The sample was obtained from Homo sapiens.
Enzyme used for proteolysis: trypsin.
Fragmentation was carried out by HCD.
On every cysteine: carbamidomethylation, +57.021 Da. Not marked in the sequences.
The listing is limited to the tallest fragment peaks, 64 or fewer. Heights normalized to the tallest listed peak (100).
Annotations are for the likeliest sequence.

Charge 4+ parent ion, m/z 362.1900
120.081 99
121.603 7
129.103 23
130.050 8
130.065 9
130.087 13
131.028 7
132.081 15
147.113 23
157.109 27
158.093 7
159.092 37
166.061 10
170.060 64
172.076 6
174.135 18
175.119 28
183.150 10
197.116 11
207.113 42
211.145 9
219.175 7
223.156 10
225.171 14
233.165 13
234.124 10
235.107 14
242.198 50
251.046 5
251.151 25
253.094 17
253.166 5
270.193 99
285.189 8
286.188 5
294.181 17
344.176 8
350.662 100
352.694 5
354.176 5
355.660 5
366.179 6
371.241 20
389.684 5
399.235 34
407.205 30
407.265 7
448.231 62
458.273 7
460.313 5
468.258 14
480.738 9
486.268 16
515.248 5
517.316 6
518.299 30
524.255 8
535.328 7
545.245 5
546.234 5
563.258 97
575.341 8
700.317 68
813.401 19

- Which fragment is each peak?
  175.119 y1 +R; 448.231 y3 +SW; 563.258 y4 +D; 700.317 y5 +H; 350.662 y5(2+); 813.401 y6 +L; 407.205 y6(2+); 480.738 y7(2+) +F; 524.255 y8(2+) +S; 270.193 b2 +RL; 399.235 b3 +E; 486.268 b4 +S; 157.109 y1-18; 158.093 y1-17; 344.176 y2-17; 545.245 y4-18; 546.234 y4-17; 515.248 y8-18(2+); 253.166 b2-17; 468.258 b4-18; 242.198 a2; 371.241 a3; 458.273 a4; 207.113 int(SF-28); 223.156 int(LH-28); 235.107 int(SF); 251.151 int(LH); 253.094 int(HD); 366.179 int(LHD); 120.081 imm(F); 159.092 imm(W)

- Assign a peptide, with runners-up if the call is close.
  RLESFLHDSWR
P(correct): 90%

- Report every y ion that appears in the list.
  y1, y3, y4, y5, y6, y7 and y8.